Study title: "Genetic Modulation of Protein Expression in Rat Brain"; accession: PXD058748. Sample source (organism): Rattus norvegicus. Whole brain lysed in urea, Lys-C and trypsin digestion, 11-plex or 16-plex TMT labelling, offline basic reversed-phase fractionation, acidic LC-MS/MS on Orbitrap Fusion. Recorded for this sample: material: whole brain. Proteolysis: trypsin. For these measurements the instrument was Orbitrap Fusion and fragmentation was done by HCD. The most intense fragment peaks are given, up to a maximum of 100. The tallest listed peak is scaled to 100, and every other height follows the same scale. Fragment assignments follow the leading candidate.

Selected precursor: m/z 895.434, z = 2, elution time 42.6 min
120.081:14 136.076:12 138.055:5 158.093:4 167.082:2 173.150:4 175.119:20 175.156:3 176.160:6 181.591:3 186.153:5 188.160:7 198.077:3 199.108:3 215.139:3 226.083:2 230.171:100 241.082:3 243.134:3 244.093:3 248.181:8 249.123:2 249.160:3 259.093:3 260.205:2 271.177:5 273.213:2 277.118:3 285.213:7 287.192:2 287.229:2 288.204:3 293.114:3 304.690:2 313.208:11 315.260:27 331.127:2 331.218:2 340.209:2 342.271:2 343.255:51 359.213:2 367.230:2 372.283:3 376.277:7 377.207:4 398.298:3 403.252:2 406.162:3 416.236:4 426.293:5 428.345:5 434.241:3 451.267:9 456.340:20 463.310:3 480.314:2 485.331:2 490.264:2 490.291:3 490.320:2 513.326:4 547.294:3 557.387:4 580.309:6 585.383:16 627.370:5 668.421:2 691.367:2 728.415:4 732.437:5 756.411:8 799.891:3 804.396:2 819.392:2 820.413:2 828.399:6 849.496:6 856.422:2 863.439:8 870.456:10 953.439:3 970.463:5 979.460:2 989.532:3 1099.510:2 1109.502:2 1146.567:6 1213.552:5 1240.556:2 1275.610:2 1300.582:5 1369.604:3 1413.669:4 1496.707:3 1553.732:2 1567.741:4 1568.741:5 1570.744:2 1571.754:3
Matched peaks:
  175.119 y1 +R
  288.204 y2 +L
  451.267 y3 +Y
  580.309 y4 +E
  856.422 y6 +FE
  970.463 y7 +N
  1099.510 y8 +E
  1213.552 y9 +N
  1300.582 y10 +S
  1413.669 y11 +L
  377.207 b1 +(+229.16)-M(+15.99)
  490.291 b2 +L
  691.367 b4 +SN
  820.413 b5 +E
  158.093 y1-17
  271.177 y2-17
  434.241 y3-17
  953.439 y7-17
  426.293 b2-64
  513.326 b3-64
  627.370 b4-64
  756.411 b5-64
  870.456 b6-64
  1146.567 b8-64
  1275.610 b9-64
  863.439 precursor-64^2
  120.081 immonium F
  136.076 immonium Y
  230.171 cleaved tag
Peptide call: (+229.16)-M(+15.99)LSNENFEEYLR, probability 99%
Modifications: a TMT 6/10/11-plex tag on the N-terminus and oxidation on M1 | Elemental formula: C75[13C]4H121N18[15N]O26S | Monoisotopic mass: 1788.8555 Da | Intensity explained: 44% | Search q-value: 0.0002 | Protein: Retinol-binding protein 1 (Rbp1, P02696) | Species: Rattus norvegicus | Observed mass: 1788.853 Da